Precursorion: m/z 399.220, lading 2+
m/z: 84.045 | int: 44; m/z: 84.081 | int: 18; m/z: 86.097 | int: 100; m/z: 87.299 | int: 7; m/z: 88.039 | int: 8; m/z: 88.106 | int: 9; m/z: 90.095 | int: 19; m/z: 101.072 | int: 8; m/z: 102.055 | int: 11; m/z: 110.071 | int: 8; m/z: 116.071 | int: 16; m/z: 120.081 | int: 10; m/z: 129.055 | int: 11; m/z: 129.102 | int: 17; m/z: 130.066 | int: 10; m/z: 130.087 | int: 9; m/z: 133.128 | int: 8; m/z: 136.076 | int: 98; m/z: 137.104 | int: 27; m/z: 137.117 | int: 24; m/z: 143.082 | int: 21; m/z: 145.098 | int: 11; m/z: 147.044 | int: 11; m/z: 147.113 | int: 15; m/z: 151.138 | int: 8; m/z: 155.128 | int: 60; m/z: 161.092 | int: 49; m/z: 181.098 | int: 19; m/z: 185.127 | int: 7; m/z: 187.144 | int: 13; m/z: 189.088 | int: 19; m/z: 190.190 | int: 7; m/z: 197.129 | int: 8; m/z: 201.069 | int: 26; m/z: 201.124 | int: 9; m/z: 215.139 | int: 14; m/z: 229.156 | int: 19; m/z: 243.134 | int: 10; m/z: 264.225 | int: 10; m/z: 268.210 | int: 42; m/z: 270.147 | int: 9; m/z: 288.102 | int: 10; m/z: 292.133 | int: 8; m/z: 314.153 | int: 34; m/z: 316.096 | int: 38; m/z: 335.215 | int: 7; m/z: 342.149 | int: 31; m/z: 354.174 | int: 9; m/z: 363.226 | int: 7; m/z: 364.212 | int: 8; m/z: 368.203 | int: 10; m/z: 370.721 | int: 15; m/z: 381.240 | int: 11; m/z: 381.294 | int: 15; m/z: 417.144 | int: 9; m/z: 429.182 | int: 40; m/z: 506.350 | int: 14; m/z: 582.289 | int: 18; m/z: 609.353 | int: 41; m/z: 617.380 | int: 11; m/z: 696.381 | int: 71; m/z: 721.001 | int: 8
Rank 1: TSDMVLK[Label:2H(4)]
Reliability: fairly high
Theoretical neutral mass: 796.4302 Da
Matched intensity: 26%
Backbone bonds with an ion: 4 of 6
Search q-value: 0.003
From protein: Kinetochore-associated protein NSL1 homolog (NSL1, Q96IY1)
Neutral mass: 796.425 Da
What each peak is: imm. L/I 86.097, imm. D 88.039, y1-H2O 133.128, y1 151.138, a2 161.092, b2 189.088, y2 264.225, b4-H2O 417.144, y5 609.353, y6 696.381

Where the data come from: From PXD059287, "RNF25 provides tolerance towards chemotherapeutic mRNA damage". The sample is from Homo sapiens. Proteins were cut into peptides with trypsin. Peptides were fragmented with HCD and the spectra were recorded on Q Exactive Plus.